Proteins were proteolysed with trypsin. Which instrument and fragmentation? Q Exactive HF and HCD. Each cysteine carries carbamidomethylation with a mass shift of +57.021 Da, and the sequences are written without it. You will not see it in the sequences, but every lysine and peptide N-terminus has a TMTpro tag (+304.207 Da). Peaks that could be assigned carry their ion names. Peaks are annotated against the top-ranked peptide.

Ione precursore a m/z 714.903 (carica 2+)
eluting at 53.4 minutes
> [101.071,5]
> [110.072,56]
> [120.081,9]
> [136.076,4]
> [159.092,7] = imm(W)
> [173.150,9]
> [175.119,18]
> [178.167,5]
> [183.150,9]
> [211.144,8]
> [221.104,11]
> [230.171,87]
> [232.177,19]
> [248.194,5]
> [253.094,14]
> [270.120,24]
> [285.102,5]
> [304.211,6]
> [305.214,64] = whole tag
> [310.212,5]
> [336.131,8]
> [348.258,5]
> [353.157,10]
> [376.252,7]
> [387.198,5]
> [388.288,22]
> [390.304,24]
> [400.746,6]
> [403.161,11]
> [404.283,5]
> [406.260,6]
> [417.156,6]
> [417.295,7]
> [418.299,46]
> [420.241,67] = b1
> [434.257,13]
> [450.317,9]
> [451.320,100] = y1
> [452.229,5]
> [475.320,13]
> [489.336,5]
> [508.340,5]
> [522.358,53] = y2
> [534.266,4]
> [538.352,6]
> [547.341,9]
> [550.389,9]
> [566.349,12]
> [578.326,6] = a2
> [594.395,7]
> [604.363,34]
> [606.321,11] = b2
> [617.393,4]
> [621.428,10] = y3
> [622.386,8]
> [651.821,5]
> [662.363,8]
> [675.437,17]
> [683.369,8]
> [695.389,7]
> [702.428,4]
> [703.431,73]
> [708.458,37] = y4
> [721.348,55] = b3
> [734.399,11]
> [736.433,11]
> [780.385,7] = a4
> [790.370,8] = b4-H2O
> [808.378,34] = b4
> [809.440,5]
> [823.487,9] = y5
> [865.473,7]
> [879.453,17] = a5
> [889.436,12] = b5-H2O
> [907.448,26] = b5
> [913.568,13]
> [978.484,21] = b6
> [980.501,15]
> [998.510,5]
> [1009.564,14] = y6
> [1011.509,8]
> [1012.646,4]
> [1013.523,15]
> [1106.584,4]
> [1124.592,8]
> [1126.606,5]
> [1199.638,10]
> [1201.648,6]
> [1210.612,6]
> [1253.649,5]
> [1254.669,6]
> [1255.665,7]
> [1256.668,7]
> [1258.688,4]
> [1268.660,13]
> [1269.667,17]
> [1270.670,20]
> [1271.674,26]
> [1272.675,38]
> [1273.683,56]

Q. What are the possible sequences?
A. {"DWDSVAK": "99%"}